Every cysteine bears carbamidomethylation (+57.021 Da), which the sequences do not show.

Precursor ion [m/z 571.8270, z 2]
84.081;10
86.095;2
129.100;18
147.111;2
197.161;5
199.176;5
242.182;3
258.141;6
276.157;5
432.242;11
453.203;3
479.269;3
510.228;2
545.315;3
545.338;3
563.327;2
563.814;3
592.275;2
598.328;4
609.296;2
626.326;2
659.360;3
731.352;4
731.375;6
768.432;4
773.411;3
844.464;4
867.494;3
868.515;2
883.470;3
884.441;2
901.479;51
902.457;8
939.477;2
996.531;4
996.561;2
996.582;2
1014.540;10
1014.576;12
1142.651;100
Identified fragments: 147.111 -> y1, 276.157 -> y2, 432.242 -> y4, 545.338 -> y5, 659.360 -> y6, 773.411 -> y7, 844.464 -> y8, 901.479 -> y9, 1014.540 -> y10, 242.182 -> b2, 598.328 -> b6, 768.432 -> b8, 867.494 -> b9, 996.561 -> b10, 129.100 -> y1-H2O, 258.141 -> y2-H2O, 883.470 -> y9-H2O, 884.441 -> y9-NH3, 563.327 -> prec-NH3²⁺, 1142.651 -> prec, 84.081 -> Imm-K-NH3, 86.095 -> Imm-L/I
Best hit: KIGANNIGVEK (confident, 99%)
Chemical formula: C49H87N15O16
Mass error: -5.3 ppm
Share of listed intensity explained: 78%
Cleavages seen: 10 of 10
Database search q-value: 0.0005
Protein's organism: Helicobacter pylori

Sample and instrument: Sample conditions: organism: Helicobacter pylori. Proteolysis: trypsin.